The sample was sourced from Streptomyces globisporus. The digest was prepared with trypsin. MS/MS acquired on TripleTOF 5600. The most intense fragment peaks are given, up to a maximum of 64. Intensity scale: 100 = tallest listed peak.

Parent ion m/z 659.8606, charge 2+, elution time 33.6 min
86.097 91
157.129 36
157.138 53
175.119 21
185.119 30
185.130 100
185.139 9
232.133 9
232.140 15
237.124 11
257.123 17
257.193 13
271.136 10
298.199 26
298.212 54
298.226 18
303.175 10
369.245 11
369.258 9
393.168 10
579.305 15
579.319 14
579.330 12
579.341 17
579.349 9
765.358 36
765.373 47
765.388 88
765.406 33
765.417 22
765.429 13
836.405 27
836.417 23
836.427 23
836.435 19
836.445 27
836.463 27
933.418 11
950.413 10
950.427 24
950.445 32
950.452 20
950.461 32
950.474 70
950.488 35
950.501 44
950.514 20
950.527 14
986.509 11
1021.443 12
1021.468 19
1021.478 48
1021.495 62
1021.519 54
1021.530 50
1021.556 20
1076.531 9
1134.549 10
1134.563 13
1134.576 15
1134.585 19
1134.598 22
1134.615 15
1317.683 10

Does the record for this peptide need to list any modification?
None to report.

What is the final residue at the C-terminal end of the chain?
R, that is, arginine.

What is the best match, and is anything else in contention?
ALLANAGEYLAGR [99%]

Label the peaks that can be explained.
imm L/I (86.097); y1 (175.119); b2 (185.130); y2 (232.140); int(ANA) (257.123); b3 (298.212); y3 (303.175); b4 (369.245); y5 (579.330); y7 (765.388); y8 (836.427); y9 (950.474); y10 (1021.495); y11 (1134.585)

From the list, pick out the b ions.
b2, b3 and b4.

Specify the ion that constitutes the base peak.
The signal at m/z 185.130 is annotated b2: the first 2 residues (AL), charge 1+.

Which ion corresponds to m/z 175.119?
What appears at m/z 175.119 is y1, namely the last residue (R), charge 1+.